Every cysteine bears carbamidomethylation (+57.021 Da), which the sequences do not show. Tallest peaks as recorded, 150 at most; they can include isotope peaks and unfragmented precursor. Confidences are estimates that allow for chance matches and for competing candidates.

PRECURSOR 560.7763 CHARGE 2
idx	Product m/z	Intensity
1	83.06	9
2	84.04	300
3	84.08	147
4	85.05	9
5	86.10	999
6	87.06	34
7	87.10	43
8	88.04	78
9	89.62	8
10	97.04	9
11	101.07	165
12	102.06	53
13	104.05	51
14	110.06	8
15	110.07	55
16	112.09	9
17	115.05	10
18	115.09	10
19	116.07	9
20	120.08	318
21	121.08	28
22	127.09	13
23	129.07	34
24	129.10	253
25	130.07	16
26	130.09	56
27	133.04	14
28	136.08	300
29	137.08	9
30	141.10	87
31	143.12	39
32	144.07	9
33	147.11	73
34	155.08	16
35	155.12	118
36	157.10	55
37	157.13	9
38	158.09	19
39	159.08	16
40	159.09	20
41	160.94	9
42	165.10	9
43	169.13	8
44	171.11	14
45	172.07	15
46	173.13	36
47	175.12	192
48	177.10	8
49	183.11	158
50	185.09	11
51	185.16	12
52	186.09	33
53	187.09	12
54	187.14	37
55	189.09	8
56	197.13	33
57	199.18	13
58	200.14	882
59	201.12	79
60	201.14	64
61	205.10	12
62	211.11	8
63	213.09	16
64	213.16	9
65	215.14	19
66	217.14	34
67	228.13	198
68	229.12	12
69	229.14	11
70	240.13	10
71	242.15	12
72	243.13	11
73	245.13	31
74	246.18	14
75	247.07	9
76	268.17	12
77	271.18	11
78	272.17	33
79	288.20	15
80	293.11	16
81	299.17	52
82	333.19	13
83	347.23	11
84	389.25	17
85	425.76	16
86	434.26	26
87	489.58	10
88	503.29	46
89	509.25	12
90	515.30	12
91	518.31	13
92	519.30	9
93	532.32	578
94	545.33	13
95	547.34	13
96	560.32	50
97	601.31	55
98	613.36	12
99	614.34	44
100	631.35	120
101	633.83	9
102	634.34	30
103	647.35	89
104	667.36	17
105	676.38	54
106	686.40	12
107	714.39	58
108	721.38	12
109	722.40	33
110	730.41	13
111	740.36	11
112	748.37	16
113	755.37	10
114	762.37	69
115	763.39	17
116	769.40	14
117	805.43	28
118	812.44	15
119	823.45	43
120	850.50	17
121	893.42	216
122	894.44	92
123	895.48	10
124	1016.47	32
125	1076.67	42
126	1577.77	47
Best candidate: NIMDDPFIR
How sure: 0.99
Molecular formula: C49H77N13O15S
Error: -0.2 ppm
From protein: COP9 signalosome complex subunit 2 (NEMVEDRAFT_v1g160233, A7RLS7)
Location: 324-332
Protein's organism: Nematostella vectensis
Order not shown by the fragments: N1-I2, P6-F7
Labelled peaks: 86.10 Imm-L/I, 87.06 a1, 87.10 Imm-L/I M+1, 88.04 Imm-D, 104.05 Imm-M, 112.09 Imm-R-17, 120.08 Imm-F, 121.08 Imm-F M+1, 158.09 y1-17, 175.12 y1, 185.09 int DP-28, 200.14 a2, 201.14 a2 M+1, 211.11 b2-17, 213.09 int DP, 228.13 b2, 229.14 b2 M+1, 245.13 int PF, 247.07 int MD, 271.18 y2-17, 288.20 y2, 515.30 y4-17, 532.32 y4, 647.35 y5, 762.37 y6, 893.42 y7

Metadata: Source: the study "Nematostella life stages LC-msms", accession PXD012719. In terms of species, the sample is from Nematostella vectensis. The digesting enzyme was trypsin. Tandem mass spectra were obtained on Q Exactive. The software merged each recognised isotope cluster into one peak at charge 1.